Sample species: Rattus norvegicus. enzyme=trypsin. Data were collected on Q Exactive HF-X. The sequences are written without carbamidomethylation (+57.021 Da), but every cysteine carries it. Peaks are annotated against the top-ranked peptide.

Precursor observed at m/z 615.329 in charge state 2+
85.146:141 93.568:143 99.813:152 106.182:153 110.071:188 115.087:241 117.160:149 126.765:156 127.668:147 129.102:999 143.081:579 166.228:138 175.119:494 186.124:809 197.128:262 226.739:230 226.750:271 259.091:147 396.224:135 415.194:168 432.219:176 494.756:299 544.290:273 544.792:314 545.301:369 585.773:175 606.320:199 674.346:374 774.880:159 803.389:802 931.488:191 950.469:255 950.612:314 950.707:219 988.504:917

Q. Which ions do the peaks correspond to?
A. 175.119 is y1, 432.219 is y3, 545.301 is y4, 674.346 is y5, 803.389 is y6, 931.488 is y7, 988.504 is y8, 494.756 is y8^2, 544.290 is y9^2, 143.081 is b2, 415.194 is y3-17, 115.087 is a2, 606.320 is precursor-18^2, 186.124 is internal GK, 259.091 is internal EE, 544.792 is y9^2 13C

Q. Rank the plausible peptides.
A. AAVGKEEIQER
Assignment confidence: near certain, 99%

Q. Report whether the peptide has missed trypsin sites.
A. After K5; 1 in total.

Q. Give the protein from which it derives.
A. Spectrin alpha chain, erythrocytic 1 (Spta1, D4A678), residues 1781 to 1791; number of other genes with the same peptide: 1.

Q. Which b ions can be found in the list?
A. b2.

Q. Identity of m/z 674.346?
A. That peak, m/z 674.346, is y5: the last 5 residues (EIQER), charge 1+.